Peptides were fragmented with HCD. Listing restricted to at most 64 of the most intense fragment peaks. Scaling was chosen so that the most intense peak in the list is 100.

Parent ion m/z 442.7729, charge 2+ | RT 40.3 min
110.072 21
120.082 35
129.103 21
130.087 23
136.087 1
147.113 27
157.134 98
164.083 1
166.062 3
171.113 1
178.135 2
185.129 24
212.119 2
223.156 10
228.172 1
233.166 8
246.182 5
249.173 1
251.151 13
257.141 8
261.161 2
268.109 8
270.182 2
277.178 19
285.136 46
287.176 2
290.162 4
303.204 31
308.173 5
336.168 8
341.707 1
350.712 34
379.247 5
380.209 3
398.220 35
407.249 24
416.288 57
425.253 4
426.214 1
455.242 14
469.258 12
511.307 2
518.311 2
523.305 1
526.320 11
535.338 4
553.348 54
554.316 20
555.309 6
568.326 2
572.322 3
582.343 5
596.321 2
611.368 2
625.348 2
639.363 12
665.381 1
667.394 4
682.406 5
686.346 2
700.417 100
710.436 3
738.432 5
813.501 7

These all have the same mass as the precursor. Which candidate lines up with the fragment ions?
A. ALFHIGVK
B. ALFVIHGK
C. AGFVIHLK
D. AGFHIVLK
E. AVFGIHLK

A, which is ALFHIGVK.

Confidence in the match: 99%
Explained peaks:
147.113 → y(1)
246.182 → y(2)
303.204 → y(3)
416.288 → y(4)
553.348 → y(5)
277.178 → y(5)^2
700.417 → y(6)
350.712 → y(6)^2
813.501 → y(7)
185.129 → b(2)
469.258 → b(4)
582.343 → b(5)
639.363 → b(6)
738.432 → b(7)
129.103 → y(1)-18
130.087 → y(1)-17
228.172 → y(2)-18
157.134 → a(2)
611.368 → a(6)
710.436 → a(7)
171.113 → internal IG
223.156 → internal HI-28
233.166 → internal LF-28
251.151 → internal HI
257.141 → internal FH-28
261.161 → internal LF
270.182 → internal IGV
285.136 → internal FH
308.173 → internal HIG
398.220 → internal LFH
455.242 → internal FHIG
511.307 → internal LFHI
110.072 → imm(H)
120.082 → imm(F)